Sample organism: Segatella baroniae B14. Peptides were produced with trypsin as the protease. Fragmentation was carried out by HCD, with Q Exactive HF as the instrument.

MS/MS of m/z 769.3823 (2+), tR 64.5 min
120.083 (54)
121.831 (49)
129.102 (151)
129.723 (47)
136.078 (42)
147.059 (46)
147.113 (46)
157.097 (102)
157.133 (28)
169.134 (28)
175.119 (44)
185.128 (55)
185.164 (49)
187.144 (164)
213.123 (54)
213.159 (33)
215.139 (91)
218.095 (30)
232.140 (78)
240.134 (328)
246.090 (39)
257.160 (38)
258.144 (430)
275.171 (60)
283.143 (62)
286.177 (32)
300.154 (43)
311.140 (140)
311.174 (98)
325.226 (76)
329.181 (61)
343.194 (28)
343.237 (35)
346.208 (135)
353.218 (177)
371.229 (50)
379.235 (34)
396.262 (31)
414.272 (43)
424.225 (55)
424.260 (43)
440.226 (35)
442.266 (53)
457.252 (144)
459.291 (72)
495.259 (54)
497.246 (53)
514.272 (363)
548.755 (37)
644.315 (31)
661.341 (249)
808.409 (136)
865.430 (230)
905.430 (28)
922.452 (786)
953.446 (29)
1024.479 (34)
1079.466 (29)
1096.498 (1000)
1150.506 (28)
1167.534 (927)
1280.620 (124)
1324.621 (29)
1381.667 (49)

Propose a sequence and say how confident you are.
GVTIAC(pam)GGFFGPQGR
Certainty: 0.90
Next best: none

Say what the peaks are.
  120.083 imm. F
  129.102 a2
  157.097 b2
  157.133 int(IA-CO)
  175.119 y1
  185.128 int(IA)
  187.144 int(TI-CO)
  215.139 int(TI)
  218.095 int(AC(pam)-CO)
  232.140 y2
  240.134 b3-H2O
  246.090 int(AC(pam))
  258.144 b3
  286.177 int(TIA)
  343.237 a4
  353.218 b4-H2O
  371.229 b4
  414.272 a5
  440.226 y4-NH3
  442.266 b5
  457.252 y4
  497.246 y5-NH3
  514.272 y5
  548.755 y10++
  644.315 y6-NH3
  661.341 y6
  808.409 y7
  865.430 y8
  905.430 y9-NH3
  922.452 y9
  1079.466 y10-NH3
  1096.498 y10
  1150.506 y11-NH3
  1167.534 y11
  1280.620 y12
  1381.667 y13

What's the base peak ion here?
For m/z 1096.498, the assignment is y10: the last 10 residues (CGGFFGPQGR), charge 1+.